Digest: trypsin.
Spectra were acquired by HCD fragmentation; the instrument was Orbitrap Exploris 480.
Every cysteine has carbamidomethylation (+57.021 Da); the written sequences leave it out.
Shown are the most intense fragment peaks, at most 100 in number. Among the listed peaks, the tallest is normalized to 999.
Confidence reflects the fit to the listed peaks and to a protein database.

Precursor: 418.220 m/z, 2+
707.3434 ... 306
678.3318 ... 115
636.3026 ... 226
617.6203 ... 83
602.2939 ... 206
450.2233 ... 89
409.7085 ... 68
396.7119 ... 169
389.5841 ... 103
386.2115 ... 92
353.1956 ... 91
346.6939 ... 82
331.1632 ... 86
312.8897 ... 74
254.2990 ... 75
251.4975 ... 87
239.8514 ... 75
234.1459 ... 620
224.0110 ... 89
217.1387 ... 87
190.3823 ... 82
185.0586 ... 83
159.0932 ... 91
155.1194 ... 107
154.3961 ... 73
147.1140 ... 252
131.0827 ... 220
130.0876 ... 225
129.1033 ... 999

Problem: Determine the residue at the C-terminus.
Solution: K = lysine.

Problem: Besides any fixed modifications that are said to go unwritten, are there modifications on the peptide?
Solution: No, none.

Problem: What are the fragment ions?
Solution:
ion	m/z
y1	147.1140
y2	234.1459
y4	450.2233
y5	636.3026
y6	707.3434
b5	602.2939
y1-H2O	129.1033
y1-NH3	130.0876
y3-H2O	331.1632
p-NH3++	409.7085
imm. W	159.0932

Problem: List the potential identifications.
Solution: KAWTDSK, firm

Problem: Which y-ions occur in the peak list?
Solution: y1, y2, y4, y5 and y6.

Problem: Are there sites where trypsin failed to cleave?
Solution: Cleavage did not occur after K1; the total is 1.

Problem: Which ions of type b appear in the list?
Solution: b5.

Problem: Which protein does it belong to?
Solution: Large ribosomal subunit protein eL14 (LOC113496656, A0A7E5VUD1), residues 75 to 81.